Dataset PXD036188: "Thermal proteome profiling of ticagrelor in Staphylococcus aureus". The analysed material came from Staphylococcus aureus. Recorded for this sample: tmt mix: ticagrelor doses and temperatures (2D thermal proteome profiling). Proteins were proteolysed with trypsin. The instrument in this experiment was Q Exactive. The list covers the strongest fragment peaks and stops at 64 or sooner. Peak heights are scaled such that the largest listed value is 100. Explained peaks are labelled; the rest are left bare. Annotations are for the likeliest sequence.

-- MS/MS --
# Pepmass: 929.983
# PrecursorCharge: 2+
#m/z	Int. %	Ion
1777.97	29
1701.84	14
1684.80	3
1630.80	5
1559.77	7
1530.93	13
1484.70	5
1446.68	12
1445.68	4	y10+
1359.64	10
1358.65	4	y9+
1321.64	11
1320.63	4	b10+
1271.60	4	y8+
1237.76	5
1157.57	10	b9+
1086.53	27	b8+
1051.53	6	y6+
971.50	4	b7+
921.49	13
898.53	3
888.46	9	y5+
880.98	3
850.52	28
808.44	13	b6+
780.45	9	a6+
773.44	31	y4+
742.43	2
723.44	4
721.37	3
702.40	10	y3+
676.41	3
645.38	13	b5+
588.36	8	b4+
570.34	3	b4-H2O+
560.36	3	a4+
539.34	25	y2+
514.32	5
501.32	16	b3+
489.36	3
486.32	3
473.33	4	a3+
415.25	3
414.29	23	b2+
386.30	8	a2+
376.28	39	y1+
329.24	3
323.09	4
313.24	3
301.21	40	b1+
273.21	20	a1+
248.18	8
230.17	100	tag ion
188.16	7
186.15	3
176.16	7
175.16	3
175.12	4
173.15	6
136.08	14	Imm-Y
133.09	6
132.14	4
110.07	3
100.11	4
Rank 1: [TMT6plex]-ALSSGYYDAYYK[TMT6plex]
Estimated confidence: 0.99
PTMs: a TMT 6/10/11-plex tag on the N-terminus and a TMT 6/10/11-plex tag on K12
Chemical formula: C82[13C]8H129N15[15N]2O25
Intensity explained: 64%
Bonds covered: 11 of 11
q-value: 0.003
Source protein: Glutamyl-tRNA(Gln) amidotransferase subunit A (gatA, Q9RF07)
Residues: 365-376
Species: Staphylococcus aureus